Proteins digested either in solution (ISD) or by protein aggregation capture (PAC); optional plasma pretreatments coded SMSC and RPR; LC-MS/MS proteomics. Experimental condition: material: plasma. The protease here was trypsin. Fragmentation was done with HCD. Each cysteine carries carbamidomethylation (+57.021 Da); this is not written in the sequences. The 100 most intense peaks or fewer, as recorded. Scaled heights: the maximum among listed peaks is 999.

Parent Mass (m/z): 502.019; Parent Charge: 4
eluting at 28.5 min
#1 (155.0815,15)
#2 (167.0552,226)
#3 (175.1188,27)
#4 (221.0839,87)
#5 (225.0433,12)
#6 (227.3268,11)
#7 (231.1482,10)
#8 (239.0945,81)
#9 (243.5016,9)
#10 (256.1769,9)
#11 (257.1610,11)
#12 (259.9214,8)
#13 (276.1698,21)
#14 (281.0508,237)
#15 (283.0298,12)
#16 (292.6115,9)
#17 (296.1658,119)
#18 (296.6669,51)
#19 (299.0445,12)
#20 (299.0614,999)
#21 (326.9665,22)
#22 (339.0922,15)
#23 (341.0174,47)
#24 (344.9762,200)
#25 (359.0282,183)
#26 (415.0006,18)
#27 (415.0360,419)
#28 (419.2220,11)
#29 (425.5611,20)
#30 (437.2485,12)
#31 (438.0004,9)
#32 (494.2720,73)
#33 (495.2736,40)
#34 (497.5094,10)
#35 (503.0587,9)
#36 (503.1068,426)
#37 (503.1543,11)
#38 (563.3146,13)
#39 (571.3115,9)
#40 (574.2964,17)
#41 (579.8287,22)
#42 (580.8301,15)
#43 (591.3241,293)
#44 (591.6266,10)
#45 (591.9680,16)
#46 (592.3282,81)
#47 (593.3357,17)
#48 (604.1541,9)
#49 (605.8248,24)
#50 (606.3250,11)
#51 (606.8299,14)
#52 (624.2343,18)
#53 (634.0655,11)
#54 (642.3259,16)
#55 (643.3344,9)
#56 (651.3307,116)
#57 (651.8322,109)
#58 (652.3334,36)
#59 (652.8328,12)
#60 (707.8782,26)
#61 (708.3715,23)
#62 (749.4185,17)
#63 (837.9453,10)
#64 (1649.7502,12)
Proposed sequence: FKTGTTLKYTCLPGYVR
Confidence in the match: probable
Modifications: only the fixed ones; Molecular formula: C92H145N23O25S; Matched intensity: 25%; Bond coverage: 8 of 16; Neutral mass: 2004.047 Da; Order not shown by the fragments: F1-K2, T3-L7, K8-T10, Y15-V16
Labelled peaks:
y1 175.12
y2-H2O 256.18
y2-NH3 257.16
b2 276.17
y5(2+) 296.17
y5(2+) iso1 296.67
y3 437.25
y4 494.27
y4 iso1 495.27
b10(2+) 571.31
y5-NH3 574.30
y5 591.32
y5 iso1 592.33
y5 iso2 593.34
b11-H2O(2+) 642.33
b11(2+) 651.33
b11(2+) iso1 651.83
b11(2+) iso2 652.33
b11(2+) iso3 652.83
b12(2+) 707.88
b7 749.42